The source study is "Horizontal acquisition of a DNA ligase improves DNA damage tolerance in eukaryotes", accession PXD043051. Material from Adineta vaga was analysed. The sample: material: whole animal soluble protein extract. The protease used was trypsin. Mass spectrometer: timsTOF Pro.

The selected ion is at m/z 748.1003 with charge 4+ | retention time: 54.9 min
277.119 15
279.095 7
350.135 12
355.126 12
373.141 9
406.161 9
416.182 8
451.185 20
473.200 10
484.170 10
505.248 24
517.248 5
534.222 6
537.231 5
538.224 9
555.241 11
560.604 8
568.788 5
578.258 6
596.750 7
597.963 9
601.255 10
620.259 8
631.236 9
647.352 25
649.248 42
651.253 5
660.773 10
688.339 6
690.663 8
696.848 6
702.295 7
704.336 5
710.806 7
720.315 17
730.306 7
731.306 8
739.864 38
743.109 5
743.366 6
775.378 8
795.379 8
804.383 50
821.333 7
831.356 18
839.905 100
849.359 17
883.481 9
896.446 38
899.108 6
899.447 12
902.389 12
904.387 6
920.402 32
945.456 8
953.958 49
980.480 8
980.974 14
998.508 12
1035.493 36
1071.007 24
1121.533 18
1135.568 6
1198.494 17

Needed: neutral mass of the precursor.
A neutral mass of 2988.372 Da follows from (m/z − 1.00728) × 4.

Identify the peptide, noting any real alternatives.
- FEEQDVTAYDLAESQQHDHVC(cam)QVLK (prob. 0.99)

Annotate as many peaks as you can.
[(277.119, "b2"), (350.135, "int(AYD)"), (406.161, "b3"), (451.185, "int(TAYD)"), (473.200, "int(ESQQ)"), (534.222, "b4"), (597.963, "y15+++"), (631.236, "b5-H2O"), (647.352, "y5"), (649.248, "b5"), (690.663, "y17+++"), (730.306, "b6-H2O"), (739.864, "y12++"), (795.379, "y13-H2O++"), (804.383, "y13++"), (831.356, "b7-H2O"), (839.905, "y14++"), (849.359, "b7"), (883.481, "y7"), (896.446, "y15++"), (902.389, "b8-H2O"), (920.402, "b8"), (945.456, "y16-NH3++"), (953.958, "y16++"), (998.508, "y8"), (1035.493, "y17++"), (1071.007, "y18++"), (1121.533, "y19++"), (1135.568, "y9"), (1198.494, "b10")]

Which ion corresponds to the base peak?
Assignment for m/z 839.905: y14++, i.e. the last 14 residues (AESQQHDHVCQVLK), charge 2+.